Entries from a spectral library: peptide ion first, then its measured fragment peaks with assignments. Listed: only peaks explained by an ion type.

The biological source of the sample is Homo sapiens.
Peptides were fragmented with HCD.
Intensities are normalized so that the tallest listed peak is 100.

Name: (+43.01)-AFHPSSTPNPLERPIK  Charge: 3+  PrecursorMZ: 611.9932
picco 120.080: 14 (imm F)
picco 129.102: 11 (y1-H2O)
picco 130.086: 12 (y1-NH3)
picco 147.113: 11 (y1)
picco 157.097: 4 (internal-PS-CO)
picco 167.081: 9 (internal-PS-H2O)
picco 183.149: 14 (internal-PL-CO)
picco 184.108: 7 (internal-PN-CO)
picco 185.092: 6 (internal-PS)
picco 211.144: 6 (internal-PL)
picco 212.102: 36 (internal-PN)
picco 235.118: 6 (internal-HP)
picco 257.139: 5 (internal-FH-CO)
picco 285.134: 7 (internal-FH)
picco 357.249: 5 (y3)
picco 371.181: 17 (a3)
picco 373.170: 7 (internal-PSST)
picco 399.176: 46 (b3)
picco 399.231: 4 (internal-LER)
picco 426.767: 31 (y7^2+)
picco 483.788: 3 (y8^2+)
picco 496.287: 13 (internal-PLER)
picco 513.349: 10 (y4)
picco 523.801: 5 (y9-NH3^2+)
picco 532.316: 5 (y9^2+)
picco 583.262: 7 (b5)
picco 584.266: 8 (internal-PSSTPN)
picco 624.383: 5 (y5-H2O)
picco 642.392: 37 (y5)
picco 652.281: 14 (b6-H2O)
picco 670.293: 10 (b6)
picco 706.422: 5 (internal-PLERPI)
picco 718.397: 5 (y13^2+)
picco 718.898: 6 (y13^2+ isotope)
picco 753.329: 35 (b7-H2O)
picco 755.476: 26 (y6)
picco 771.340: 29 (b7)
picco 834.520: 5 (y7-H2O)
picco 835.501: 7 (y7-NH3)
picco 852.528: 100 (y7)
picco 949.544: 6 (y8-NH3)
picco 966.570: 15 (y8)
picco 982.434: 14 (b9)
picco 1046.591: 4 (y9-NH3)
picco 1063.624: 20 (y9)
picco 1338.729: 3 (y12)
Reliability: almost certain, 99%

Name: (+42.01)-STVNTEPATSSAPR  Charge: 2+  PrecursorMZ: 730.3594
picco 173.130: 2 (internal-TV-CO)
picco 175.120: 2 (y1)
picco 198.089: 3 (internal-NT-H2O)
picco 201.124: 2 (internal-TV)
picco 213.088: 13 (b2-H2O)
picco 214.119: 2 (internal-VN)
picco 216.099: 7 (internal-NT)
picco 231.098: 7 (b2)
picco 272.173: 7 (y2)
picco 297.156: 1 (internal-TVN-H2O)
picco 302.173: 4 (a3)
picco 312.156: 14 (b3-H2O)
picco 315.168: 2 (internal-TVN)
picco 330.168: 13 (b3)
picco 343.212: 1 (y3)
picco 393.710: 3 (y8^2+)
picco 426.201: 1 (b4-H2O)
picco 444.210: 2 (b4)
picco 499.746: 1 (y10-H2O^2+)
picco 517.278: 5 (y5)
picco 527.248: 12 (b5-H2O)
picco 545.264: 5 (b5)
picco 556.774: 1 (y11-H2O^2+)
picco 618.323: 2 (y6)
picco 656.296: 4 (b6-H2O)
picco 689.365: 5 (y7)
picco 786.414: 100 (y8)
picco 915.457: 15 (y9)
picco 1016.508: 14 (y10)
picco 1112.545: 9 (y11-H2O)
picco 1130.551: 30 (y11)
Reliability: almost certain, 99%

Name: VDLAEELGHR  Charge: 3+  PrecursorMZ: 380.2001
picco 84.045: 5 (imm E-H2O)
picco 86.097: 93 (imm L/I)
picco 88.040: 3 (imm D)
picco 102.055: 19 (imm E)
picco 110.072: 6 (imm H)
picco 112.087: 2 (imm R-NH3)
picco 156.593: 2 (y2^2+)
picco 157.134: 21 (internal-LA-CO)
picco 173.092: 16 (internal-AE-CO)
picco 175.119: 33 (y1)
picco 185.129: 21 (internal-LA)
picco 187.108: 31 (a2)
picco 201.087: 28 (internal-AE)
picco 201.123: 100 (internal-DL-CO)
picco 215.103: 32 (b2)
picco 229.118: 48 (internal-DL)
picco 241.082: 2 (internal-EE-H2O)
picco 241.646: 3 (y4^2+)
picco 259.093: 6 (internal-EE)
picco 297.160: 7 (y5-H2O^2+)
picco 300.155: 12 (internal-DLA)
picco 306.167: 6 (y5^2+)
picco 312.178: 9 (y2)
picco 314.171: 3 (internal-LAE)
picco 328.188: 2 (b3)
picco 330.129: 10 (internal-AEE)
picco 352.175: 3 (y3-NH3)
picco 361.683: 16 (y6-H2O^2+)
picco 369.199: 54 (y3)
picco 370.686: 2 (y6^2+)
picco 406.207: 27 (y7^2+)
picco 429.197: 2 (internal-DLAE)
picco 462.750: 7 (y8^2+)
picco 482.284: 38 (y4)
picco 520.262: 9 (y9^2+)
picco 593.315: 6 (y5-H2O)
picco 611.326: 52 (y5)
picco 722.356: 7 (y6-H2O)
picco 723.349: 2 (y6-NH3)
picco 740.369: 60 (y6)
picco 793.398: 2 (y7-H2O)
picco 811.404: 68 (y7)
Reliability: almost certain, 99%

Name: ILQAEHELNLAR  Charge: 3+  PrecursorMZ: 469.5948
picco 157.108: 5 (y1-H2O)
picco 158.092: 14 (y1-NH3)
picco 175.118: 49 (y1)
picco 199.180: 58 (a2)
picco 227.175: 12 (b2)
picco 229.130: 6 (y2-NH3)
picco 246.156: 9 (y2)
picco 299.172: 5 (internal-NLA)
picco 311.134: 10 (internal-QAE-H2O)
picco 313.186: 7 (internal-LQA)
picco 329.146: 7 (internal-QAE)
picco 338.144: 11 (internal-AEH)
picco 359.239: 10 (y3)
picco 426.736: 55 (y7^2+)
picco 456.257: 4 (y4-NH3)
picco 473.281: 27 (y4)
picco 482.250: 8 (y8-H2O^2+)
picco 491.261: 8 (y8^2+)
picco 526.776: 17 (y9^2+)
picco 581.800: 45 (y10-H2O^2+)
picco 582.294: 57 (y10-NH3^2+)
picco 586.365: 56 (y5)
picco 590.802: 12 (y10^2+)
picco 647.345: 13 (y11^2+)
picco 692.370: 100 (b6)
picco 715.408: 75 (y6)
picco 852.466: 49 (y7)
picco 963.502: 4 (y8-H2O)
picco 981.508: 26 (y8)
picco 1052.544: 37 (y9)
Reliability: almost certain, 99%

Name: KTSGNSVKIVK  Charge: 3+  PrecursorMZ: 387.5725
picco 84.082: 100 (imm K-NH3)
picco 86.097: 28 (imm L/I)
picco 87.056: 1 (imm N)
picco 101.108: 3 (a1)
picco 129.103: 72 (y1-H2O)
picco 130.087: 20 (y1-NH3)
picco 147.113: 22 (y1)
picco 228.170: 1 (y2-H2O)
picco 246.181: 7 (y2)
picco 359.266: 4 (y3)
picco 381.566: 4 (precursor-H2O^3+)
picco 381.899: 9 (precursor-NH3^3+)
picco 394.252: 2 (y7^2+)
picco 422.767: 4 (y8^2+)
picco 449.756: 1 (b9-NH3^2+)
picco 457.274: 1 (y9-H2O^2+)
picco 466.283: 18 (y9^2+)
picco 487.360: 6 (y4)
picco 498.792: 1 (b10-H2O^2+)
picco 499.286: 1 (b10-NH3^2+)
picco 507.801: 6 (b10^2+)
picco 516.805: 13 (y10^2+)
picco 558.255: 3 (b6-NH3)
picco 575.275: 1 (b6)
picco 586.423: 2 (y5)
picco 657.325: 3 (b7-NH3)
picco 674.347: 3 (b7)
picco 802.446: 1 (b8)
picco 844.531: 6 (y8)
Reliability: almost certain, 99%

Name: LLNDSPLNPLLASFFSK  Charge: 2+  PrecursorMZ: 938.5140
picco 129.102: 3 (y1-H2O)
picco 199.181: 38 (a2)
picco 211.144: 5 (internal-PL)
picco 227.175: 23 (b2)
picco 230.077: 9 (internal-ND)
picco 234.145: 10 (y2)
picco 235.107: 4 (internal-SF)
picco 317.111: 15 (internal-NDS)
picco 325.186: 28 (internal-PLN)
picco 343.161: 6 (internal-LND)
picco 381.214: 10 (y3)
picco 430.194: 5 (internal-LNDS)
picco 456.244: 6 (b4)
picco 526.249: 5 (b5-NH3)
picco 528.281: 7 (y4)
picco 543.279: 8 (b5)
picco 615.314: 26 (y5)
picco 686.349: 38 (y6)
picco 799.430: 23 (y7)
picco 1009.572: 100 (y9)
picco 1123.611: 9 (y10)
picco 1333.755: 74 (y12)
picco 1535.816: 9 (y14)
Reliability: almost certain, 99%